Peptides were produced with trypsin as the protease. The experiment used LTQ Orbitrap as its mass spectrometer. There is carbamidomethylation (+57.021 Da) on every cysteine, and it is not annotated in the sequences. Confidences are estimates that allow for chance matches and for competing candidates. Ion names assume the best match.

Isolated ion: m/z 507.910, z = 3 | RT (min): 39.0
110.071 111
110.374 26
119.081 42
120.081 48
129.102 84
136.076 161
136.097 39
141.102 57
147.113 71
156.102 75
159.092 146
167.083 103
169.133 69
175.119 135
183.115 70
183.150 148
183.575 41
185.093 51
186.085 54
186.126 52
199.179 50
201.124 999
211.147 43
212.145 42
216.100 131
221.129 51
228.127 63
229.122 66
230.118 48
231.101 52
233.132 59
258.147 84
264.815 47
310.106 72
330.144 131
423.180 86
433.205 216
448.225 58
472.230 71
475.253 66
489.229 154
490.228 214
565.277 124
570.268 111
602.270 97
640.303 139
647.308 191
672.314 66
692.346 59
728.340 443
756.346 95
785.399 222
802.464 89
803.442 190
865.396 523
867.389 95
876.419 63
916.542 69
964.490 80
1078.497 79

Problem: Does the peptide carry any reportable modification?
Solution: Negative.

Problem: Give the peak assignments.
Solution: y1 +R (175.119); y4 +ENF (565.277); y5 +Y (728.340); y6 +H (865.396); y6++ (433.205); y8 +NV (1078.497); y10++ +TN (647.308); b2 +DI (229.122); b6-NH3 (640.303); a2 (201.124); internal TN (216.100); internal TNN (330.144); immonium H (110.071); immonium F (120.081); immonium Y (136.076)

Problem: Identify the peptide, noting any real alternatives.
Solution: DITNNVHYENFR (98%)

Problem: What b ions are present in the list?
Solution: b2.

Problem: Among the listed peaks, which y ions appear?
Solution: y1, y4, y5, y6, y8 and y10.